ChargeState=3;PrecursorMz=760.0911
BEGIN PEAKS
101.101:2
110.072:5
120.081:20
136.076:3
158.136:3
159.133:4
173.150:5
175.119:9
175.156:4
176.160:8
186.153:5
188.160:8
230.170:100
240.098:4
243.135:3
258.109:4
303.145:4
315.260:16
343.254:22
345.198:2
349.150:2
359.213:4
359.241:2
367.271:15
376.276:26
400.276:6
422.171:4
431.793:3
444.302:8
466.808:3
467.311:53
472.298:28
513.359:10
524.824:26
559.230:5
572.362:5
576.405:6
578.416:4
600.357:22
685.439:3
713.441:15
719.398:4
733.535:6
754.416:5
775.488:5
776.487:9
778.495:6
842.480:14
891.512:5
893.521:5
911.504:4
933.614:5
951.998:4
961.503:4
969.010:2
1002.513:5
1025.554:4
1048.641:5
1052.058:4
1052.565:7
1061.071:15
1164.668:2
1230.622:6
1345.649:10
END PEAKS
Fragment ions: 376.28 -> y1 +K(+229.16); 733.54 -> y2 +K(+229.16); 367.27 -> y2^2; 431.79 -> y3^2 +E; 933.61 -> y4 +A; 467.31 -> y4^2; 1048.64 -> y5 +D; 524.82 -> y5^2; 343.25 -> b1 +(+229.16)-L; 472.30 -> b2 +E; 600.36 -> b3 +Q; 713.44 -> b4 +L; 842.48 -> b5 +E; 1002.51 -> b6 +C(+57.02); 1230.62 -> b8 +LD; 1345.65 -> b9 +D; 952.00 -> b12^2 +AEK(+229.16); 315.26 -> a1; 444.30 -> a2; 572.36 -> a3; 754.42 -> prec-NH3^3; 240.10 -> int EQ-H2O; 243.14 -> int LE; 258.11 -> int EQ; 230.17 -> tag ion
Putative IDs:
- (+229.16)-LEQLEC(+57.02)LDDAEK(+229.16)K(+229.16) (high)
PTMs: a TMT 6/10/11-plex tag on the N-terminus, carbamidomethylation on C6, a TMT 6/10/11-plex tag on K12 and a TMT 6/10/11-plex tag on K13
Chemical formula: C90[13C]12H171N20[15N]3O32S
Theoretical neutral mass: 2277.2495 Da
Mass error: +0.9 ppm
Explained intensity: 66%
Bonds covered: 11 of 12
From protein: NEDD8 ultimate buster 1 (Nub1, P54729)
Position in protein: 293-305
Stretches of unproven order: L7-D8

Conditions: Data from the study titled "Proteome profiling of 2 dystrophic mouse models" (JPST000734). Sample: Mus musculus. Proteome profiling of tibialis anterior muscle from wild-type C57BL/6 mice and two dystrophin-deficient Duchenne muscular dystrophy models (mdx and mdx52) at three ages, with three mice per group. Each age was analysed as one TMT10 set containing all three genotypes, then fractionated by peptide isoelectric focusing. Conditions of this sample: strain: C57BL/6 background; material: tibialis anterior muscle; health: mixed: healthy and Duchenne muscular dystrophy models; time: 80 weeks of age; multiplexed genotypes: wild type, mdx, mdx52 (3 mice each); fraction: IEF fraction 31. Protein cleavage by trypsin. Tandem mass spectra were obtained on Q Exactive by means of HCD fragmentation.